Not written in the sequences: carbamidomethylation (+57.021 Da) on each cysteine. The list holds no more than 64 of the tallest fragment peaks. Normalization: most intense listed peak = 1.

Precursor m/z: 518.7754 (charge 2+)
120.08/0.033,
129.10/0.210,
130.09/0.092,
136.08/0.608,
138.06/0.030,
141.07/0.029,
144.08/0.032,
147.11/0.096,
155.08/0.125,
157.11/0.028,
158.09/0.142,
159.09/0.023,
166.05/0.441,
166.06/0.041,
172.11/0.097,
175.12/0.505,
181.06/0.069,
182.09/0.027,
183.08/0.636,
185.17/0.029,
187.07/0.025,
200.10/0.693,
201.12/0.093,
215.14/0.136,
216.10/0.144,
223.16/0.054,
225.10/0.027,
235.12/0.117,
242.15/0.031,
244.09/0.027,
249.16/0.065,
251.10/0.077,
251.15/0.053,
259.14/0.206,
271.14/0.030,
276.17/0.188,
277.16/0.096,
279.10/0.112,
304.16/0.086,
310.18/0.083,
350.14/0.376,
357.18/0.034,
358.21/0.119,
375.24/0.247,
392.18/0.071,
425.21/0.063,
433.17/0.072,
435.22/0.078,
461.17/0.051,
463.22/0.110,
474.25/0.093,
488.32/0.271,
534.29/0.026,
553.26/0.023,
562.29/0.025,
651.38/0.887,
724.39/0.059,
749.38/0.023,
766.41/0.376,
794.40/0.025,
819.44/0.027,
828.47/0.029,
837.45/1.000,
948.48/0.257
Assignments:
* 136.08 = imm. Y
* 157.11 = y1-H2O
* 158.09 = y1-NH3
* 172.11 = a2
* 175.12 = y1
* 182.09 = b2-H2O
* 183.08 = b2-NH3
* 187.07 = int. AD
* 200.10 = b2
* 201.12 = int. VT
* 249.16 = int. YL-CO
* 251.10 = int. DY-CO
* 259.14 = y2-NH3
* 271.14 = b3
* 276.17 = y2
* 277.16 = int. YL
* 279.10 = int. DY
* 350.14 = int. ADY
* 358.21 = y3-NH3
* 375.24 = y3
* 392.18 = int. DYL
* 463.22 = int. ADYL
* 474.25 = y8-H2O^2
* 488.32 = y4
* 651.38 = y5
* 749.38 = y6-NH3
* 766.41 = y6
* 819.44 = y7-H2O
* 837.45 = y7
* 948.48 = y8-NH3
Peptide: AQADYLVTR
Match probability: 0.99
Modifications: none
Elemental formula: C45H73N13O15
Calculated mass: 1035.5349 Da
Error: +1.3 ppm
Intensity explained: 75%
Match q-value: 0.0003
Residues the ladder does not order: A1-Q2

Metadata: The proteins underwent trypsin digestion. Fragment spectra were generated by HCD and measured on Q Exactive.